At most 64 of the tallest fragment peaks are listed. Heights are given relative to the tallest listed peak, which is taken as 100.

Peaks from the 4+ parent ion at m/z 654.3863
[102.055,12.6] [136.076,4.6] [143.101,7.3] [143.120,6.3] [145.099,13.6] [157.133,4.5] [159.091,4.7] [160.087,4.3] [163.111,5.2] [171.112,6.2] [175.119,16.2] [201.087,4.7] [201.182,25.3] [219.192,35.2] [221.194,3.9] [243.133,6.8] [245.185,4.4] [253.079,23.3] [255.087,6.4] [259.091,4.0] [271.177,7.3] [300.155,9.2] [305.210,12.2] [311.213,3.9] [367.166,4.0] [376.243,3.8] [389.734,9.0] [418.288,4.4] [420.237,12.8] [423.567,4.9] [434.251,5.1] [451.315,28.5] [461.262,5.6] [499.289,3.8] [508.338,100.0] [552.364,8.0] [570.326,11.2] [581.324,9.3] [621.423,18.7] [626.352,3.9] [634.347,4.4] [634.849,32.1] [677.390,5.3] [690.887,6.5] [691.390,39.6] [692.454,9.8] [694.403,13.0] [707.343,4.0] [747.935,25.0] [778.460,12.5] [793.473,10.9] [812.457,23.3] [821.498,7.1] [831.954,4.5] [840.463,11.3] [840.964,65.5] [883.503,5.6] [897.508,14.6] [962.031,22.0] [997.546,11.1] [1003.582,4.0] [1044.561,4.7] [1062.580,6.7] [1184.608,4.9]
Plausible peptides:
#1 [+304.2054]-DTGEK[+304.2054]ELLEGIEALGK[+304.2054], probability 0.99
Mods: an iTRAQ 8-plex tag on the N-terminus, an iTRAQ 8-plex tag on K5 and an iTRAQ 8-plex tag on K16; Monoisotopic mass: 2613.4993 Da; Error: +6.4 ppm; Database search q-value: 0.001; Order not shown by the fragments: T2-E4
Interpreted peaks:
102.055  imm(E)
171.112  internal GI
201.087  internal EA
243.133  internal EL
300.155  internal LEG
305.210  intact tag
311.213  y(3)++
420.237  b(1)
451.315  y(1)
508.338  y(2)
570.326  b(5)++
621.423  y(3)
634.849  b(6)++
691.390  b(7)++
692.454  y(4)
707.343  b(4)
747.935  b(8)++
812.457  b(9)++
821.498  y(5)
831.954  b(10)-H2O++
840.964  b(10)++
897.508  b(11)++
962.031  b(12)++
997.546  b(13)++

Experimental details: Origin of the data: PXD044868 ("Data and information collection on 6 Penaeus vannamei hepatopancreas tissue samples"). The sample under study is from Penaeus vannamei. Proteolytic enzyme: trypsin. Mass spectrometer: Q Exactive HF.